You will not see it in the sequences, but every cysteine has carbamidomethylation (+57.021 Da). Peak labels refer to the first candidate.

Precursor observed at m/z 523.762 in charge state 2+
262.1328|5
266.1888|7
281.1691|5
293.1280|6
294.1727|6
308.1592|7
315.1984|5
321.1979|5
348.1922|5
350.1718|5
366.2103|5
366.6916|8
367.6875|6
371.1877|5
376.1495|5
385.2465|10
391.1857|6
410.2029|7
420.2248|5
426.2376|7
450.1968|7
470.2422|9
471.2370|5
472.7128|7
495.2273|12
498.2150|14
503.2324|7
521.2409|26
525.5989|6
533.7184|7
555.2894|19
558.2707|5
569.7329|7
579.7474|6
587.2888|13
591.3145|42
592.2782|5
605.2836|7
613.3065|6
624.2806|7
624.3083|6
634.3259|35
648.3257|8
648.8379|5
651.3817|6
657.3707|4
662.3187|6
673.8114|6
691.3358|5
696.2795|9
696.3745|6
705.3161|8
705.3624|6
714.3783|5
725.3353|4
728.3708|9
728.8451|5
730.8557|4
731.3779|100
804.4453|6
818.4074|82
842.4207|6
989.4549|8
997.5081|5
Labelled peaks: {"521.2409": "y5+", "634.3259": "y6+", "731.3779": "y7+", "818.4074": "y8+", "376.1495": "y3-NH3+", "503.2324": "y5-H2O+", "470.2422": "internal PLAGM"}
Ranked matches: {"DLSPLAGMDK": "99%"}
Formula: C44H75N11O16S
Intensity explained: 39%
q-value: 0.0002
Protein match: Small ribosomal subunit protein uS3 (rpsC, A5FMZ4)
Location: 211-220
Protein's organism: Flavobacterium johnsoniae
Probable co-eluting peptide: VLADLAM(+15.99)NHPEAFK (3+, m/z 524.60): y5+ 591.3145, y6+ 728.3708, y7+ 842.4207, y8+ 989.4549

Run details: Taxonomy: Flavobacterium johnsoniae. Sample conditions: medium: CYE medium. The peptides come from proteins digested with trypsin. The data come from timsTOF Pro.